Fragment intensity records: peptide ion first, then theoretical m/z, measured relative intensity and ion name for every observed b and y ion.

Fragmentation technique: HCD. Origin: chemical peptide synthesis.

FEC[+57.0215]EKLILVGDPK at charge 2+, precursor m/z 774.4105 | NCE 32
m/z 147.113: 8 "y1"
m/z 244.166: 100 "y2"
m/z 277.118: 9 "b2"
m/z 359.193: 1 "y3"
m/z 371.229: 1 "y7++"
m/z 416.214: 7 "y4"
m/z 437.149: 8 "b3"
m/z 515.282: 6 "y5"
m/z 566.192: 6 "b4"
m/z 628.366: 8 "y6"
m/z 636.355: 10 "y11++"
m/z 694.286: 4 "b5"
m/z 700.876: 3 "y12++"
m/z 741.451: 8 "y7"
m/z 807.371: 17 "b6"
m/z 854.535: 9 "y8"
m/z 920.455: 15 "b7"
m/z 982.630: 7 "y9"
m/z 1033.539: 8 "b8"
m/z 1111.672: 4 "y10"
m/z 1132.607: 7 "b9"
m/z 1189.629: 1 "b10"
m/z 1271.703: 6 "y11"
m/z 1304.656: 12 "b11"

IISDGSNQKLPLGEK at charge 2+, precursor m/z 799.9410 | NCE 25
m/z 147.113: 7 "y1"
m/z 227.175: 17 "b2"
m/z 276.155: 4 "y2"
m/z 314.207: 3 "b3"
m/z 333.177: 15 "y3"
m/z 429.234: 4 "b4"
m/z 446.261: 3 "y4"
m/z 543.314: 67 "y5"
m/z 557.317: 1 "y10++"
m/z 573.288: 1 "b6"
m/z 585.828: 39 "y11++"
m/z 643.341: 12 "y12++"
m/z 656.398: 18 "y6"
m/z 686.857: 100 "y13++"
m/z 726.888: 3 "b14++"
m/z 743.399: 26 "y14++"
m/z 784.493: 9 "y7"
m/z 815.389: 3 "b8"
m/z 912.551: 5 "y8"
m/z 943.484: 8 "b9"
m/z 1026.594: 7 "y9"
m/z 1056.568: 40 "b10"
m/z 1113.626: 5 "y10"
m/z 1170.648: 12 "y11"
m/z 1266.705: 8 "b12"
m/z 1285.675: 6 "y12"
m/z 1323.727: 3 "b13"
m/z 1372.707: 38 "y13"
m/z 1452.769: 6 "b14"

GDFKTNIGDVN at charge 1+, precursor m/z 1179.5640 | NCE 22
m/z 448.219: 6 "b4"
m/z 549.267: 9 "b5"
m/z 631.305: 9 "y6"
m/z 663.310: 17 "b6"
m/z 732.352: 14 "y7"
m/z 776.394: 66 "b7"
m/z 833.415: 11 "b8"
m/z 860.447: 6 "y8"
m/z 948.442: 50 "b9"
m/z 1007.516: 67 "y9"
m/z 1047.510: 100 "b10"

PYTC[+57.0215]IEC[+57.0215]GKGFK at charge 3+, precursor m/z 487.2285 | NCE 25
m/z 147.113: 9 "y1"
m/z 240.152: 1 "y4++"
m/z 261.123: 19 "b2"
m/z 268.663: 1 "y5++"
m/z 294.181: 1 "y2"
m/z 348.679: 11 "y6++"
m/z 351.203: 8 "y3"
m/z 362.171: 6 "b3"
m/z 413.200: 3 "y7++"
m/z 469.742: 5 "y8++"
m/z 479.298: 2 "y4"
m/z 522.202: 19 "b4"
m/z 536.319: 12 "y5"
m/z 549.757: 21 "y9++"
m/z 583.752: 2 "b10++"
m/z 600.281: 100 "y10++"
m/z 635.286: 10 "b5"
m/z 657.286: 3 "b11++"
m/z 681.813: 61 "y11++"
m/z 696.350: 24 "y6"
m/z 764.328: 5 "b6"
m/z 825.392: 17 "y7"
m/z 924.359: 1 "b7"
m/z 938.476: 9 "y8"
m/z 981.380: 1 "b8"
m/z 1098.507: 3 "y9"
m/z 1109.475: 1 "b9"
m/z 1199.555: 1 "y10"

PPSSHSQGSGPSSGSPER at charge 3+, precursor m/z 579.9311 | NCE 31
m/z 175.119: 15 "y1"
m/z 361.167: 29 "b7++"
m/z 389.678: 21 "b8++"
m/z 401.214: 42 "y3"
m/z 408.696: 82 "y8++"
m/z 461.704: 47 "b10++"
m/z 488.246: 21 "y4"
m/z 545.268: 87 "y5"
m/z 553.747: 29 "b12++"
m/z 632.300: 100 "y6"
m/z 719.332: 63 "y7"
m/z 772.340: 22 "y16++"
m/z 816.385: 67 "y8"
m/z 820.867: 91 "y17++"
m/z 865.380: 34 "b9"
m/z 873.406: 29 "y9"
m/z 922.401: 58 "b10"
m/z 960.438: 21 "y10"
m/z 1017.460: 41 "y11"

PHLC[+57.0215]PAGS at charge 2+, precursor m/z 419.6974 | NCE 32
m/z 106.050: 46 "y1"
m/z 163.071: 34 "y2"
m/z 234.108: 2 "y3"
m/z 235.119: 78 "b2"
m/z 254.620: 14 "b4++"
m/z 303.147: 13 "b5++"
m/z 331.161: 15 "y4"
m/z 338.665: 2 "b6++"
m/z 348.203: 19 "b3"
m/z 367.176: 1 "b7++"
m/z 371.171: 1 "y7++"
m/z 508.234: 100 "b4"
m/z 605.286: 4 "b5"
m/z 676.324: 10 "b6"
m/z 733.345: 5 "b7"

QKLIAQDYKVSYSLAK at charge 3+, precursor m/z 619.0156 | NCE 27
m/z 147.113: 21 "y1"
m/z 218.150: 14 "y2"
m/z 257.161: 4 "b2"
m/z 331.234: 4 "y3"
m/z 370.245: 11 "b3"
m/z 384.219: 2 "y7++"
m/z 418.266: 4 "y4"
m/z 448.266: 15 "y8++"
m/z 483.329: 3 "b4"
m/z 529.798: 80 "y9++"
m/z 581.329: 7 "y5"
m/z 587.311: 9 "y10++"
m/z 594.343: 3 "b10++"
m/z 651.340: 15 "y11++"
m/z 668.361: 35 "y6"
m/z 686.859: 100 "y12++"
m/z 743.401: 60 "y13++"
m/z 762.906: 2 "b13++"
m/z 767.430: 44 "y7"
m/z 797.452: 9 "b7"
m/z 799.943: 95 "y14++"
m/z 854.967: 3 "b15++"
m/z 863.991: 5 "y15++"
m/z 895.525: 9 "y8"
m/z 960.515: 2 "b8"
m/z 1058.588: 3 "y9"
m/z 1173.615: 4 "y10"
m/z 1301.674: 1 "y11"
m/z 1372.711: 3 "y12"